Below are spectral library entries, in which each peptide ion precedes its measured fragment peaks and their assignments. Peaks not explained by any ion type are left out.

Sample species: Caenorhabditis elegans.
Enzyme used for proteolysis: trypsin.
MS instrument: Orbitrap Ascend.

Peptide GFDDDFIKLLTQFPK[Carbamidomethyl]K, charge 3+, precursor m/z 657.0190
120.081	64	immonium F
129.102	11	y1-H2O
130.086	3	y1-NH3
147.113	4	y1
177.102	100	a2
205.097	12	b2
230.113	3	internal-TQ
231.061	3	internal-DD
235.108	4	internal-FD-CO
263.103	6	internal-FD
283.176	10	internal-PK[Carbamidomethyl]
320.124	11	b3
332.229	4	y2
346.087	10	internal-DDD
378.130	6	internal-FDD
403.231	5	y6++
429.282	39	y3
435.150	3	b4
493.157	10	internal-FDDD
550.177	3	b5
576.350	20	y4
580.363	11	y9++
588.989	4	y14+++
636.905	7	y10++
638.012	4	y15+++
651.016	10	parent-H2O+++
687.382	8	y5-NH3
697.245	4	b6
704.408	11	y5
710.440	11	y11++
767.954	13	y12++
805.457	38	y6
810.326	4	b7
816.462	3	y13-H2O++
825.466	26	y13++
873.974	10	y14-H2O++
882.980	93	y14++
918.543	16	y7
938.422	4	b8
1031.623	18	y8
1033.499	3	b9-H2O
1051.510	13	b9
1159.718	12	y9
1164.589	4	b10
Posterior probability: 0.90

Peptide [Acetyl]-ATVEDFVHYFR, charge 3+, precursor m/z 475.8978
110.071	16	immonium H
120.081	17	immonium F
136.076	10	immonium Y
173.128	48	internal-TV-CO
175.119	18	y1
183.113	10	internal-TV-H2O
187.108	31	a2
197.092	35	b2-H2O
201.123	27	internal-TV
215.103	20	b2
227.066	4	internal-ED-H2O
229.118	11	internal-VE
235.108	8	internal-DF-CO
245.077	10	internal-ED
263.102	4	internal-DF
296.160	6	b3-H2O
301.129	5	internal-HY
311.658	26	y4++
322.187	19	y2
344.145	16	internal-VED
361.192	7	y5++
392.145	9	internal-EDF
434.727	13	y6++
485.250	49	y3
491.214	8	internal-VEDF
492.242	22	y7++
547.756	32	y8-H2O++
556.762	56	y8++
605.282	5	y4-NH3
606.296	73	y9++
622.309	100	y4
656.820	23	y10++
721.378	38	y5
868.446	24	y6
983.473	42	y7
1094.509	4	y8-H2O
1112.516	37	y8
Posterior probability: 0.85

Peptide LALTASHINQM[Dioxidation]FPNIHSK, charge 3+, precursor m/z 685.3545
110.071	20	immonium H
120.081	11	immonium F
129.102	13	y1-H2O
130.087	9	y1-NH3
147.113	15	y1
157.133	51	a2
185.128	36	b2
225.098	7	internal-SH
234.145	9	y2
348.196	7	y6++
371.204	19	y3
679.350	8	parent-H2O+++
679.681	100	parent-NH3+++
695.383	53	y6
749.364	8	y12++
792.888	16	y13++
828.401	31	y14++
842.452	16	y7
870.412	13	y15-NH3++
878.924	76	y15++
926.463	8	y16-H2O++
926.961	19	y16-NH3++
935.466	95	y16++
970.982	34	y17++
1005.483	8	y8
1230.566	7	y10-NH3
1247.582	26	y10
1360.662	14	y11
Posterior probability: 0.90

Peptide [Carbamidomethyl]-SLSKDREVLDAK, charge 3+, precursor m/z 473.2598
117.066	16	a1
129.102	34	y1-H2O
130.086	15	y1-NH3
147.113	24	y1
200.139	12	y2-H2O
201.123	6	y2-NH3
216.134	2	internal-SK
218.150	97	y2
230.150	74	a2
240.134	3	b2-H2O
258.145	11	b2
333.177	3	y3
415.739	3	y7++
437.224	3	b7++
467.256	6	parent-H2O+++
467.588	9	parent-NH3+++
486.760	3	b8++
487.261	4	internal-SKDR
528.789	5	y9-NH3++
537.301	6	y9++
543.301	3	b9++
571.812	6	y10-H2O++
572.306	6	y10-NH3++
580.817	91	y10++
591.809	9	b10-H2O++
600.815	100	b10++
636.332	3	b11++
637.359	16	y11++
927.485	3	y8-H2O
955.488	3	b8-NH3
1056.569	5	y9-NH3
Posterior probability: 0.85